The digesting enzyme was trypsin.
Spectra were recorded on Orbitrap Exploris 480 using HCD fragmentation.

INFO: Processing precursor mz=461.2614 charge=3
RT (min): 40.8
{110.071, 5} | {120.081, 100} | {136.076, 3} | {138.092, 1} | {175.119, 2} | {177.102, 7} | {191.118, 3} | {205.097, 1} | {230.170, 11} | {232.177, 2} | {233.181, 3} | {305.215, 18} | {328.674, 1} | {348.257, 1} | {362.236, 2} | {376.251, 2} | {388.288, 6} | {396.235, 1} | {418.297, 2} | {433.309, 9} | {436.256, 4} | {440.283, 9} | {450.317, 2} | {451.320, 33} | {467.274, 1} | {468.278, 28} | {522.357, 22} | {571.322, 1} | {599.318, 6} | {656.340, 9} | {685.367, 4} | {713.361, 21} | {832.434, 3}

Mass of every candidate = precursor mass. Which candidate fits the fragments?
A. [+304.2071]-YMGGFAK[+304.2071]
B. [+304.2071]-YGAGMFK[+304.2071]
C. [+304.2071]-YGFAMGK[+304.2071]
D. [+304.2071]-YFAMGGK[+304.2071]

A - [+304.2071]-YMGGFAK[+304.2071]. Matched b and y ions by option: 6 for A, 2 for B, 2 for C and 2 for D.

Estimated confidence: almost certain
Ion assignments:
120.081 imm. F
136.076 imm. Y
177.102 GF-CO internal
205.097 GF internal
305.215 intact tag
433.309 y1-H2O
440.283 a1
451.320 y1
468.278 b1
522.357 y2
571.322 a2
599.318 b2
656.340 b3
685.367 a4
713.361 b4